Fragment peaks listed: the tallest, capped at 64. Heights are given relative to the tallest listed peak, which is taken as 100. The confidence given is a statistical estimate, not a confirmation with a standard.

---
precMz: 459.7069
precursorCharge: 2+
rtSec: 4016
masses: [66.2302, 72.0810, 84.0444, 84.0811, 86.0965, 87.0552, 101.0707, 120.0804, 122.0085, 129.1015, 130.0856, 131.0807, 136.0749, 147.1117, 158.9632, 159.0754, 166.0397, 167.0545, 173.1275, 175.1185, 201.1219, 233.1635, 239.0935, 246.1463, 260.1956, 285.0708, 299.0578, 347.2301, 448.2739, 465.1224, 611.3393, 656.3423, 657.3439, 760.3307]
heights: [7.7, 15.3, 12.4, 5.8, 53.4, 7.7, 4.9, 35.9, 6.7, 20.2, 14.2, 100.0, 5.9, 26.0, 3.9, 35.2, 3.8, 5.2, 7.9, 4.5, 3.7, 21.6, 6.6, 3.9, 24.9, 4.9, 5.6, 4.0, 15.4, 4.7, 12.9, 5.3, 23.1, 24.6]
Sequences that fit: {"SAC(+45.99)YTSLK": 0.99}
Modifications: methylthio (MMTS) blocking on C3 | Elemental formula: C38H63N9O13S2 | Cleavages seen: 6 of 7 | Precursor neutral mass: 917.399 Da | Residues whose order the peaks leave open: S1-A2
Matched peaks:
a2: 131.0807
imm. L/I: 86.0965
b2: 159.0754
y1: 147.1117
y2: 260.1956
y6: 760.3307
y1-H2O: 129.1015
y4: 448.2739
y1-NH3: 130.0856
y5: 611.3393
internal-SL-CO: 173.1275
imm. Y: 136.0749
imm. K-NH3: 84.0811
y3: 347.2301
internal-SL: 201.1219

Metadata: Derived from Saccharomyces cerevisiae. Sample details: material: whole cell lysate, affinity pulldown eluate; medium: YPD; time: mid-exponential phase. The proteins had been digested by trypsin. The instrument in this experiment was Q Exactive.